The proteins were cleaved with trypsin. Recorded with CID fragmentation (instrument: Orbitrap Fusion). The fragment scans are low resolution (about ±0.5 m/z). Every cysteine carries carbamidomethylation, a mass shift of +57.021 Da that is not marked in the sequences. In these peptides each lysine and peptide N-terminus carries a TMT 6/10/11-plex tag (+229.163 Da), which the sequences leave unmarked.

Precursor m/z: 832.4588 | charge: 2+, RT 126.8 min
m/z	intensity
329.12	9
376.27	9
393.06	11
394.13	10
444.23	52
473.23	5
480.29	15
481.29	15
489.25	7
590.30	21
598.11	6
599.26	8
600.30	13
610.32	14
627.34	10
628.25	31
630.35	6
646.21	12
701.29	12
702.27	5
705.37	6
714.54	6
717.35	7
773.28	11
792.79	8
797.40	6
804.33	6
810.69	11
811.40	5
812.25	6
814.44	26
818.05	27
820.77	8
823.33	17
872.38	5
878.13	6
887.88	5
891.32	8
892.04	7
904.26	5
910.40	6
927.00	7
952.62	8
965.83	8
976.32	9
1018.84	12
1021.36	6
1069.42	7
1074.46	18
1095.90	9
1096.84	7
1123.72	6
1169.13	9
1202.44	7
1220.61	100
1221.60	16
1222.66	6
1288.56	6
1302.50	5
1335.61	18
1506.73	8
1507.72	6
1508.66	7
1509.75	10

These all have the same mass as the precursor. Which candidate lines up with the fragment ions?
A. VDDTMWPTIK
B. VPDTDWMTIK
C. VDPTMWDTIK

The answer is C.

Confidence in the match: 0.99
Ions assigned: {"b1": 329.12, "y1": 376.27, "b2": 444.23, "y2": 489.25, "y3": 590.30, "y4": 705.37, "b5": 773.28, "parent-H2O 2+": 823.33, "y5": 891.32, "b7": 1074.46, "y8": 1220.61, "y8 M+1": 1221.60, "b9": 1288.56, "y9": 1335.61}